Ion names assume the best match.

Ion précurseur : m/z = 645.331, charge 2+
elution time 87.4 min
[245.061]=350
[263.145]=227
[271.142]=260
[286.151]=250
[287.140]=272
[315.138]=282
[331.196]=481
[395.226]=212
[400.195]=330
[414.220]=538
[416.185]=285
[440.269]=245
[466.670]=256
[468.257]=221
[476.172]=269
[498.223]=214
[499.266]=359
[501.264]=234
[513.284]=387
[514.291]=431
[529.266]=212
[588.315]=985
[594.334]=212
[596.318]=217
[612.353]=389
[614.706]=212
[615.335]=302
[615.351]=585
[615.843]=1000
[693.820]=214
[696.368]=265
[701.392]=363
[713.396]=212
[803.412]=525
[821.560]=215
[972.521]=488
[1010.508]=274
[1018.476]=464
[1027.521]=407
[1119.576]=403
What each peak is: {"y2 +IM": 263.145, "b2 +VW": 286.151, "b3 +N": 400.195, "b4 +L": 513.284, "b5 +V": 612.353, "b6 +T": 713.396, "b9 +GQE": 1027.521, "b5-H2O": 594.334, "b6-NH3": 696.368, "b9-NH3": 1010.508}
Leading candidate: VWNLVTGQEIM [0.99]
PTMs: none | Formula: C58H92N14O17S | Share of listed intensity explained: 21% | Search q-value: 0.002 | Measured neutral mass: 1288.647 Da | Peptide ends: one end was not made by the enzyme | Order not fixed by the main ion series: V1-W2, G7-E9, I10-M11

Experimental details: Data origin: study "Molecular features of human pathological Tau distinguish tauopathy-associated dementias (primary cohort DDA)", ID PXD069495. Derived from Homo sapiens. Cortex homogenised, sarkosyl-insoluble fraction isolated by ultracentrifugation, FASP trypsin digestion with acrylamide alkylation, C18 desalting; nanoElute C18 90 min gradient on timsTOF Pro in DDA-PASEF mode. Cleavage enzyme: trypsin. The instrument in this experiment was timsTOF Pro.